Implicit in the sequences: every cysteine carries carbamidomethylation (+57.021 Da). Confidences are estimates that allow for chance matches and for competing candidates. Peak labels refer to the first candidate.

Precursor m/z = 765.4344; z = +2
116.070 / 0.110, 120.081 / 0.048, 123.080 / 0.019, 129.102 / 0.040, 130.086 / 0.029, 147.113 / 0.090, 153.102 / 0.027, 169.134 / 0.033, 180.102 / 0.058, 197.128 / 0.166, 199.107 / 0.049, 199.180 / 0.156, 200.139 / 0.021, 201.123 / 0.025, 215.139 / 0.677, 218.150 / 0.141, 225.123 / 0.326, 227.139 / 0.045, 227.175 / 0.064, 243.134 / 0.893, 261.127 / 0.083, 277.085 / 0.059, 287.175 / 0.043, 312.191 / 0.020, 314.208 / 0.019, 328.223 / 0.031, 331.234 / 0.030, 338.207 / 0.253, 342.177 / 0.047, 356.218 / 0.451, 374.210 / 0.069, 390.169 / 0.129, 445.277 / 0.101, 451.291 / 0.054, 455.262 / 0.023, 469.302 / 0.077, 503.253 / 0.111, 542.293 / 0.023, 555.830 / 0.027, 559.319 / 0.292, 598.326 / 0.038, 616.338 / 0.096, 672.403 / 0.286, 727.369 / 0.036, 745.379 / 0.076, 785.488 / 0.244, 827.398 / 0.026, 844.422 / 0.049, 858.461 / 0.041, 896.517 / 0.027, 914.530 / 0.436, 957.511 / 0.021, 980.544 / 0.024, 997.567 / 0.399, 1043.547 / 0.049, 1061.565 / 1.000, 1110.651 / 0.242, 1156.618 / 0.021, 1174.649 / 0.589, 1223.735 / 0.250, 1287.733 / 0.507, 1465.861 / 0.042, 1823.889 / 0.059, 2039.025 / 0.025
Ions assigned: 147.113 -> y1, 218.150 -> y2, 331.234 -> y3, 445.277 -> y4, 559.319 -> y5, 672.403 -> y6, 785.488 -> y7, 914.530 -> y8, 1061.565 -> y9, 1174.649 -> y10, 1287.733 -> y11, 243.134 -> b2, 356.218 -> b3, 469.302 -> b4, 616.338 -> b5, 745.379 -> b6, 858.461 -> b7, 129.102 -> y1-H2O, 130.086 -> y1-NH3, 200.139 -> y2-H2O, 201.123 -> y2-NH3, 314.208 -> y3-NH3, 542.293 -> y5-NH3, 896.517 -> y8-H2O, 997.567 -> y9-CH4SO, 1043.547 -> y9-H2O, 1110.651 -> y10-CH4SO, 1223.735 -> y11-CH4SO, 225.123 -> b2-H2O, 338.207 -> b3-H2O, 451.291 -> b4-H2O, 598.326 -> b5-H2O, 727.369 -> b6-H2O, 116.070 -> a1, 215.139 -> a2, 328.223 -> a3, 199.180 -> LI-CO internal, 227.175 -> LI internal, 261.127 -> IM[Oxidation] internal, 277.085 -> M[Oxidation]E internal, 342.177 -> INN internal, 374.210 -> LIM[Oxidation] internal, 390.169 -> IM[Oxidation]E internal, 455.262 -> LINN internal, 503.253 -> LIM[Oxidation]E internal
Top candidate: [Acetyl]-TVLIM[Oxidation]ELINNIAK
ID confidence: likely
Measured neutral mass: 1528.854 Da

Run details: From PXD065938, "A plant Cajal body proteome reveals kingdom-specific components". Taxon: Nicotiana benthamiana. Sample details: material: leaf nuclear fractions and isolated Cajal bodies; extract: fluorescence-activated sorted nuclei and particles, crosslink reversed; method: label-free, Orbitrap Exploris 480, top20 HCD; pooled peak list. Proteolytic enzyme: trypsin. Charge deconvolution was applied to those fragments whose charge was readable.